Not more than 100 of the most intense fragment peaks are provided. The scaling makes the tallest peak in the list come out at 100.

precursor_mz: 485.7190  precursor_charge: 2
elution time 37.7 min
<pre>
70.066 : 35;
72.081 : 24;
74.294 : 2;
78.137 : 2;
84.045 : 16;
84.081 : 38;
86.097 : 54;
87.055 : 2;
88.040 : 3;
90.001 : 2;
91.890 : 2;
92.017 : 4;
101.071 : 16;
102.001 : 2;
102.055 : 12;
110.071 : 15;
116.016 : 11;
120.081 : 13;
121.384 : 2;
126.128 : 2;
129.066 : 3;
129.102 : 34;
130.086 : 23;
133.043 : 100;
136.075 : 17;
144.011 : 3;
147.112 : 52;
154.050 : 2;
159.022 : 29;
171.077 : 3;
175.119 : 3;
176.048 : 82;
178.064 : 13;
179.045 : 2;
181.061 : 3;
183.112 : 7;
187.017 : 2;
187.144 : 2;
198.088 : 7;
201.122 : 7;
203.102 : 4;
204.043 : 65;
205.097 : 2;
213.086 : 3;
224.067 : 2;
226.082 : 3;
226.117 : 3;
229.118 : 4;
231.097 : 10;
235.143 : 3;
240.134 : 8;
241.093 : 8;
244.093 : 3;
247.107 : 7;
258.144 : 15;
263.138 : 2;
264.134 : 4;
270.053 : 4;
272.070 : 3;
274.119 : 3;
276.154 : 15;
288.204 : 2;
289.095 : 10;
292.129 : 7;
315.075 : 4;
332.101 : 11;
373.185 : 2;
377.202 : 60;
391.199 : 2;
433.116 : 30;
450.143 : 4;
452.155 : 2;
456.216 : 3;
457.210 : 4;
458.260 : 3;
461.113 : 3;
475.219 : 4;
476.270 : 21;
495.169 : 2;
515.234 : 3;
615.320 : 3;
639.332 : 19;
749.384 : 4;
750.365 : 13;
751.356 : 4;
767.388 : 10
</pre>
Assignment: (+43.01)-C(+57.02)QYVTEK
Confidence: near certain
Competing matches: none close
Modifications: carbamylation on the N-terminus and carbamidomethylation on C1 | Monoisotopic mass: 969.4226 Da | Share of listed intensity explained: 67% | Bonds covered: 6 of 6 | Neutral mass: 969.423 Da
Labelled peaks: immonium V = 72.081, immonium E-H2O = 84.045, immonium K-NH3 = 84.081, immonium Q = 101.071, immonium E = 102.055, y1-H2O = 129.102, y1-NH3 = 130.086, immonium C(cam) = 133.043, immonium Y = 136.075, y1 = 147.112, a1 = 176.048, int(VT-H2O) = 183.112, int(VT) = 201.122, int(TE-CO) = 203.102, b1 = 204.043, int(TE-H2O) = 213.086, int(TE) = 231.097, int(YV-CO) = 235.143, y2-H2O = 258.144, int(YV) = 263.138, int(QY-CO) = 264.134, y2 = 276.154, int(QY) = 292.129, b2-NH3 = 315.075, b2 = 332.101, y3 = 377.202, int(QYV) = 391.199, y4-H2O = 458.260, y4 = 476.270, b3 = 495.169, y5 = 639.332, y6-H2O = 749.384, y6-NH3 = 750.365, y6 = 767.388

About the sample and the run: Sampled organism(s): Homo sapiens. Experimental condition: material: cultured cells; fraction: HILIC fraction 12. The digest was prepared with trypsin. Fragmentation: HCD.